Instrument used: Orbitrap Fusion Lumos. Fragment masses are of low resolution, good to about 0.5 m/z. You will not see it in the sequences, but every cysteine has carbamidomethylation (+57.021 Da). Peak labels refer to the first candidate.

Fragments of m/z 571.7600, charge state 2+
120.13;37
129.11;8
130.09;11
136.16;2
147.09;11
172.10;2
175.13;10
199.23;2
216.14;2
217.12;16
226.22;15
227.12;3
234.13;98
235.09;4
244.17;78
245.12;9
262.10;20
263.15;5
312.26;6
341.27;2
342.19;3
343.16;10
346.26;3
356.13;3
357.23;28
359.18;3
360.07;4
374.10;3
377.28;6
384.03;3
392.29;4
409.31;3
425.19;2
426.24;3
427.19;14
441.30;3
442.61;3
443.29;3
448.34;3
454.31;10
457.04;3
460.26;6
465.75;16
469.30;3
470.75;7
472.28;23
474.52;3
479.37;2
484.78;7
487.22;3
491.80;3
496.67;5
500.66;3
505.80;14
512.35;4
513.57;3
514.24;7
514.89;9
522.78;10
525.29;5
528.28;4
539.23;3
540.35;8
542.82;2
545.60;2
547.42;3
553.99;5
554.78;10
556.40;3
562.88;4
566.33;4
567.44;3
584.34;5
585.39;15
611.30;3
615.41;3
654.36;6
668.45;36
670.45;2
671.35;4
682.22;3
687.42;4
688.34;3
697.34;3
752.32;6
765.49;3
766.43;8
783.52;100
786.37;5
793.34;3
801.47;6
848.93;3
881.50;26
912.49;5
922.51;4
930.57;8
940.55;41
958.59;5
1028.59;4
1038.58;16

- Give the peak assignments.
  y1 +K at 147.09, y2 +P at 244.17, y4 +EN at 487.22, y5 +S(ph) at 654.36, y7^2 +EF at 465.75, b3 +LVE at 342.19, y1-H2O at 129.11, y1-NH3 at 130.09, y2-H2O at 226.22, y4-H2O at 469.30, y5-H3PO4 at 556.40, b6-H3PO4 at 687.42, b7-H2O at 881.50, p-H3PO4^2 at 522.78, imm F at 120.13

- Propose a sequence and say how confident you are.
  LVEFS(ph)ENPK (95%)